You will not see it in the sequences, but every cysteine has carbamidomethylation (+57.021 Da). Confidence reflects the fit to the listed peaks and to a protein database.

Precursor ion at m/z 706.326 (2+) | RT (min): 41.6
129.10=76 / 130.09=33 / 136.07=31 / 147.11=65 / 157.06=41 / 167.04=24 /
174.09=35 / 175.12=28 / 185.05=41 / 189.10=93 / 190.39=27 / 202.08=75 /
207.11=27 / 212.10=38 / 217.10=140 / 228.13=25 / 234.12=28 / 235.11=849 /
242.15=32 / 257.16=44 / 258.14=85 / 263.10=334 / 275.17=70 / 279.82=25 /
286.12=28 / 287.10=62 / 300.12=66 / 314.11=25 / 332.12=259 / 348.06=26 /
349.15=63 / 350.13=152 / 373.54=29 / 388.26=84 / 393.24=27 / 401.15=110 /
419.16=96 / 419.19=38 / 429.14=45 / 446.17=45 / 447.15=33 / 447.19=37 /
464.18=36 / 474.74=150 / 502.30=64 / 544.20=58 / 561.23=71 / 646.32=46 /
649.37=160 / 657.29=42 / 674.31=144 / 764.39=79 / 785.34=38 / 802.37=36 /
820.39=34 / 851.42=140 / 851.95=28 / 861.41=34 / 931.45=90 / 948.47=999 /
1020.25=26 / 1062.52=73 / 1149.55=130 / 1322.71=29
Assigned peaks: y1 = 147.11 | y2 = 275.17 | y3 = 388.26 | y4 = 502.30 | y5 = 649.37 | y6 = 764.39 | y7 = 851.42 | y8 = 948.47 | y8^2+ = 474.74 | y9 = 1062.52 | y10 = 1149.55 | b2 = 263.10 | b3 = 350.13 | b4 = 464.18 | b5 = 561.23 | y1-H2O = 129.10 | y1-NH3 = 130.09 | y2-H2O = 257.16 | y2-NH3 = 258.14 | y8-NH3 = 931.45 | b3-H2O = 332.12 | b4-H2O = 446.17 | b4-NH3 = 447.15 | b5-NH3 = 544.20 | a2 = 235.11 | internal SN-CO = 174.09 | internal SN = 202.08 | internal NP = 212.10 | internal NL = 228.13 | internal LQ = 242.15 | internal PSD = 300.12 | internal FSN = 349.15 | internal PSDF = 447.19 | internal PSDFNL = 674.31
Leading candidate: N[Deamidated]FSNPSDFNLQK
Assignment confidence: 0.99
Monoisotopic mass: 1410.6416 Da; Intensity explained: 78%; Backbone bonds with an ion: 10 of 11; Source protein: SusC-like TonB-dependent receptor (Fjoh_1560, A5FJN2); Location: 955-966; Order taken from the database: N1-F2

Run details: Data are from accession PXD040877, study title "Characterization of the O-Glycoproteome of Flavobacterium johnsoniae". The analysed material came from Flavobacterium johnsoniae UW101. Experimental condition: strain: UW101; extract: SDS-PAGE gel bands, trypsin digest. Digestion was done with trypsin. The instrument in this experiment was Orbitrap Fusion Lumos.